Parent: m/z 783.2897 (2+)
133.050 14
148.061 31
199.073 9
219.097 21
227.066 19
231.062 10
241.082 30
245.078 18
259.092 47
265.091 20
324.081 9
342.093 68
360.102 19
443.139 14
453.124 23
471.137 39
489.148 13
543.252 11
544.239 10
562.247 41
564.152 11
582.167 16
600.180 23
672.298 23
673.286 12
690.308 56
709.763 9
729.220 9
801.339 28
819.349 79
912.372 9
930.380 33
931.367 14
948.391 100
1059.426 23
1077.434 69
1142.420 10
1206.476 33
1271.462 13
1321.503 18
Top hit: EEDDEEEEQREE
Probability correct: 99%
Could also be: -
Share of listed intensity explained: 77%; Peptide ends: one end was not made by the enzyme
Annotated peaks: 148.061 [y(1)], 227.066 [internal ED-H2O], 231.062 [internal DD], 241.082 [b(2)-H2O], 245.078 [internal ED], 259.092 [b(2)], 342.093 [internal EDD-H2O], 360.102 [internal EDD], 471.137 [b(4)-H2O], 489.148 [b(4)], 543.252 [y(4)-H2O], 544.239 [y(4)-NH3], 600.180 [b(5)-H2O], 672.298 [y(5)-H2O], 673.286 [y(5)-NH3], 690.308 [y(5)], 709.763 [b(11)^2], 729.220 [b(6)-H2O], 801.339 [y(6)-H2O], 819.349 [y(6)], 930.380 [y(7)-H2O], 931.367 [y(7)-NH3], 948.391 [y(7)], 1059.426 [y(8)-H2O], 1077.434 [y(8)], 1271.462 [b(10)-H2O]

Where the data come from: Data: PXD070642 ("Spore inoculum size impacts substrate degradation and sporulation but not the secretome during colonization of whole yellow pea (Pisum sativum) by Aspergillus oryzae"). Species in the dataset: Lathyrus oleraceus and Aspergillus oryzae RIB40. Experimental condition: material: aqueous extract of colonized pea; time: 7 days; medium: whole yellow pea (solid-state fermentation). Digestion enzyme: trypsin. For these measurements the instrument was Orbitrap Exploris 480.